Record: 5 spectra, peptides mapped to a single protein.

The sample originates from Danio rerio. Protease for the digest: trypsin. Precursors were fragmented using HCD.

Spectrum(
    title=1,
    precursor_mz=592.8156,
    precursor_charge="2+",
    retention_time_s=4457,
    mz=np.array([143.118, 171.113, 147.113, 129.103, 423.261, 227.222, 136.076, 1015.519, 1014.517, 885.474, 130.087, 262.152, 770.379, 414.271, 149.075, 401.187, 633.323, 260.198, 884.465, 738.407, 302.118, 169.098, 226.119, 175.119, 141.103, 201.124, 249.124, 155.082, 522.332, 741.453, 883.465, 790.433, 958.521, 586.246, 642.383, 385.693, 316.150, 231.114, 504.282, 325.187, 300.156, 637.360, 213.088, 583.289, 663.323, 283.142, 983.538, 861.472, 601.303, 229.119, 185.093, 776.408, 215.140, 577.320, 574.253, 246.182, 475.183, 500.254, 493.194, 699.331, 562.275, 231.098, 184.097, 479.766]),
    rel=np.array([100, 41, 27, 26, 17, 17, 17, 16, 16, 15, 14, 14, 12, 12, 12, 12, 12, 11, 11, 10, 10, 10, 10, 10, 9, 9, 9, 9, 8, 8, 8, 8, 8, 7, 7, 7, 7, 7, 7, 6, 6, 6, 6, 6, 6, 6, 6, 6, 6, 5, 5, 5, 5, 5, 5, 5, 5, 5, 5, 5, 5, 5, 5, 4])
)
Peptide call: AVEFTN[Deamidated]VYIK [0.99]
Marked peaks:
| m/z | ion |
|---|---|
| 129.103 | y1-H2O |
| 130.087 | y1-NH3 |
| 136.076 | imm(Y) |
| 143.118 | a2 |
| 147.113 | y1 |
| 171.113 | b2 |
| 201.124 | internal-VE-CO |
| 229.119 | internal-VE |
| 231.114 | internal-FT-H2O |
| 249.124 | internal-FT |
| 260.198 | y2 |
| 300.156 | b3 |
| 316.150 | internal-TN[Deamidated]V |
| 423.261 | y3 |
| 493.194 | internal-EFTN[Deamidated] |
| 522.332 | y4 |
| 637.360 | y5 |
| 738.407 | y6 |
| 885.474 | y7 |
| 1014.517 | y8 |
| 1015.519 | y8 iso1 |

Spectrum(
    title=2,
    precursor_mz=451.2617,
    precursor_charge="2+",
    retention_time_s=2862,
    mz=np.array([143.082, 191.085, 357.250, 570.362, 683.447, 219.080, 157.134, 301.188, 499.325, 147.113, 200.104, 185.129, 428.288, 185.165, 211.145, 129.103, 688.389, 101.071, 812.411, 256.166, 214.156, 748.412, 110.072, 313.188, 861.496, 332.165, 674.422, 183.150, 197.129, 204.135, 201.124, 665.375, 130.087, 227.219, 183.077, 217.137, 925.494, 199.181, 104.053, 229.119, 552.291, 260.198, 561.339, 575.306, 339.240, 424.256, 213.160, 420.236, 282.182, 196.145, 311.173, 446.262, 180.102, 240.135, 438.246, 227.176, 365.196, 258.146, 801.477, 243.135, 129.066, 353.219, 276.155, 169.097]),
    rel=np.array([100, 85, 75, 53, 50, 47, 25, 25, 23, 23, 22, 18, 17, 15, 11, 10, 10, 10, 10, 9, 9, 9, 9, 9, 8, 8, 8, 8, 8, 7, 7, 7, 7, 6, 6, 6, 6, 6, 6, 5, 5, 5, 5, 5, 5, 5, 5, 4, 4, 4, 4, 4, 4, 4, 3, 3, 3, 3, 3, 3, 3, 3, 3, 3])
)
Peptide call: SMLAAAPLK [0.99]
Marked peaks:
| m/z | ion |
|---|---|
| 104.053 | imm(M) |
| 129.103 | y1-H2O |
| 130.087 | y1-NH3 |
| 143.082 | internal-AA |
| 147.113 | y1 |
| 157.134 | internal-LA-CO |
| 169.097 | internal-AP |
| 183.150 | internal-PL-CO |
| 185.129 | internal-LA |
| 191.085 | a2 |
| 211.145 | internal-PL |
| 219.080 | b2 |
| 240.135 | internal-AAP |
| 256.166 | internal-LAA |
| 260.198 | y2 |
| 282.182 | internal-APL |
| 311.173 | internal-AAAP |
| 332.165 | b3 |
| 339.240 | y3-H2O |
| 353.219 | internal-AAPL |
| 357.250 | y3 |
| 428.288 | y4 |
| 499.325 | y5 |
| 570.362 | y6 |
| 683.447 | y7 |

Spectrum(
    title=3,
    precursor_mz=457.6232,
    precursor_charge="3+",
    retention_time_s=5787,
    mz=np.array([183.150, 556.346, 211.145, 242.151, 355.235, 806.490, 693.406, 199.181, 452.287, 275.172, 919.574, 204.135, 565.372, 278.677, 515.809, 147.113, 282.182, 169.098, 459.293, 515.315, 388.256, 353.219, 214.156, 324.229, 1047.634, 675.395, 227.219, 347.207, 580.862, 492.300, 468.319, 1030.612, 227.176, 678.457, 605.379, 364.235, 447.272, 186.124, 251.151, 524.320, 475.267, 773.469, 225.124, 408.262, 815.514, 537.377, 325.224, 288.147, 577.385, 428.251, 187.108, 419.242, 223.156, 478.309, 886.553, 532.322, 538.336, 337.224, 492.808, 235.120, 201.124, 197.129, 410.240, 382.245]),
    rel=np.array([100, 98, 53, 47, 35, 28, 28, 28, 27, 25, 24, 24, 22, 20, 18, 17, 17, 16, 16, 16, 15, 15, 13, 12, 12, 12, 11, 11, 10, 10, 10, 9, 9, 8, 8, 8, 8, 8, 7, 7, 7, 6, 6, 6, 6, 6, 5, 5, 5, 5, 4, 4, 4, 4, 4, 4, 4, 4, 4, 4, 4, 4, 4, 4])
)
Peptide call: PLIQILHPALAGK [0.99]
Marked peaks:
| m/z | ion |
|---|---|
| 147.113 | y1 |
| 169.098 | internal-PA |
| 183.150 | a2 |
| 186.124 | y2-H2O |
| 187.108 | y2-NH3 |
| 199.181 | internal-LI-CO |
| 204.135 | y2 |
| 211.145 | b2 |
| 214.156 | internal-IQ-CO |
| 223.156 | internal-LH-CO |
| 227.176 | internal-LI |
| 235.120 | internal-HP |
| 242.151 | internal-IQ |
| 251.151 | internal-LH |
| 275.172 | y3 |
| 278.677 | y6 2+ |
| 282.182 | internal-PAL |
| 324.229 | b3 |
| 347.207 | y7 2+ |
| 353.219 | internal-PALA |
| 355.235 | internal-LIQ |
| 364.235 | internal-ILH |
| 388.256 | y4 |
| 408.262 | b7 2+ |
| 410.240 | internal-PALAG |
| 419.242 | internal-LHPA |
| 452.287 | b4 |
| 459.293 | y5 |
| 468.319 | internal-LIQI |
| 515.809 | y10-NH3 2+ |
| 524.320 | y10 2+ |
| 537.377 | a5 |
| 556.346 | y6 |
| 565.372 | b5 |
| 580.862 | y11 2+ |
| 678.457 | b6 |
| 693.406 | y7 |
| 806.490 | y8 |
| 815.514 | b7 |
| 919.574 | y9 |
| 1030.612 | y10-NH3 |
| 1047.634 | y10 |

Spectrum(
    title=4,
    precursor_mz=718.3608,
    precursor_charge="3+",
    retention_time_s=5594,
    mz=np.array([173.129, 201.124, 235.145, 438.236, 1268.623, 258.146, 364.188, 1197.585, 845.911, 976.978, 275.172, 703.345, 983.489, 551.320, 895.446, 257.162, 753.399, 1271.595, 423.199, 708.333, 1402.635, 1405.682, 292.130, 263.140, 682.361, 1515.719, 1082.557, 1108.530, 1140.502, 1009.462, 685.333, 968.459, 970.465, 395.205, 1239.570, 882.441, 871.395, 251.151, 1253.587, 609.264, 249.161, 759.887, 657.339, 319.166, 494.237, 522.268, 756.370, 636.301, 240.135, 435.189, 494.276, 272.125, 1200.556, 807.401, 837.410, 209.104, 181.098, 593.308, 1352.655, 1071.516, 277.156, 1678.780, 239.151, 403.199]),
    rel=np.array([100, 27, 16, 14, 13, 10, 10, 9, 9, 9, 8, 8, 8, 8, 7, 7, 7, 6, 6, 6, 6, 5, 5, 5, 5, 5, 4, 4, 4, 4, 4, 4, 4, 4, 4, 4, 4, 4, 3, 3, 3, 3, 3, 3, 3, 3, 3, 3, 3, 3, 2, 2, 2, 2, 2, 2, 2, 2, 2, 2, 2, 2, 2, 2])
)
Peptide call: SLYVGDLHADVTEAMLYQK [0.99]
Marked peaks:
| m/z | ion |
|---|---|
| 173.129 | a2 |
| 201.124 | b2 |
| 209.104 | internal-HA |
| 235.145 | internal-YV-CO |
| 249.161 | internal-LY-CO |
| 251.151 | internal-LH |
| 257.162 | y2-H2O |
| 258.146 | y2-NH3 |
| 263.140 | internal-YV |
| 272.125 | internal-VGD |
| 275.172 | y2 |
| 277.156 | internal-LY |
| 292.130 | internal-YQ |
| 364.188 | b3 |
| 423.199 | internal-GDLH |
| 435.189 | internal-YVGD |
| 438.236 | y3 |
| 551.320 | y4 |
| 682.361 | y5 |
| 703.345 | y12 2+ |
| 753.399 | y6 |
| 759.887 | y13 2+ |
| 845.911 | y15 2+ |
| 882.441 | y7 |
| 895.446 | y16 2+ |
| 968.459 | y17-NH3 2+ |
| 976.978 | y17 2+ |
| 983.489 | y8 |
| 1071.516 | b10 |
| 1082.557 | y9 |
| 1197.585 | y10 |
| 1268.623 | y11 |
| 1405.682 | y12 |

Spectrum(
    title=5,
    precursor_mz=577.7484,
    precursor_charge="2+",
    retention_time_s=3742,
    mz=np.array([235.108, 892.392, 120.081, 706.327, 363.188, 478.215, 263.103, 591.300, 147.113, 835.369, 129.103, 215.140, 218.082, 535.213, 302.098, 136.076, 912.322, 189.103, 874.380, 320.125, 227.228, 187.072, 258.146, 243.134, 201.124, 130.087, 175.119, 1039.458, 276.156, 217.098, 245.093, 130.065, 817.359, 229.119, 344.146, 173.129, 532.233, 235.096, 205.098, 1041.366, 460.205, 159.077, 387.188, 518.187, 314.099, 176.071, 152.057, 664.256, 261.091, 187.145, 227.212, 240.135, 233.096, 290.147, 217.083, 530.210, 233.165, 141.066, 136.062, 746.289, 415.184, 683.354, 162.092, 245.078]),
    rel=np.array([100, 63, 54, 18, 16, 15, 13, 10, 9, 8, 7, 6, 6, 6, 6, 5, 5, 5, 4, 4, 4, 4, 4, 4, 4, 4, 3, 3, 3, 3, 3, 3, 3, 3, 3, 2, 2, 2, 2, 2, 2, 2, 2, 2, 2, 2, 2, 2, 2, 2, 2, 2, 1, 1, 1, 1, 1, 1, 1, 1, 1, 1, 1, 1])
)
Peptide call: N[Deamidated]FGEDIDSEK [0.99]
Marked peaks:
| m/z | ion |
|---|---|
| 120.081 | imm(F) |
| 129.103 | y1-H2O |
| 130.087 | y1-NH3 |
| 147.113 | y1 |
| 159.077 | internal-GE-CO |
| 187.072 | internal-GE |
| 201.124 | internal-DI-CO |
| 205.098 | internal-FG |
| 217.083 | internal-SE |
| 229.119 | internal-DI |
| 235.108 | a2 |
| 245.078 | internal-ED |
| 245.093 | b2-H2O |
| 258.146 | y2-H2O |
| 263.103 | b2 |
| 276.156 | y2 |
| 302.098 | internal-GED |
| 320.125 | b3 |
| 344.146 | internal-DID |
| 363.188 | y3 |
| 415.184 | internal-GEDI |
| 460.205 | y4-H2O |
| 478.215 | y4 |
| 591.300 | y5 |
| 706.327 | y6 |
| 817.359 | y7-H2O |
| 835.369 | y7 |
| 874.380 | y8-H2O |
| 892.392 | y8 |
| 1039.458 | y9 |

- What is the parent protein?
  Polyadenylate-binding protein 1-like isoform X1 (pabpc1l, A0AC58G6B4).

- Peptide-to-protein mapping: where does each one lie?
  SLYVGDLHADVTEAMLYQK (12-30), AVEFTNVYIK (187-196), NFGEDIDSEK (197-206), SMLAAAPLK (543-551), PLIQILHPALAGK (563-575).

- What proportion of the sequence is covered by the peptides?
  61 of 620 residues covered (10%).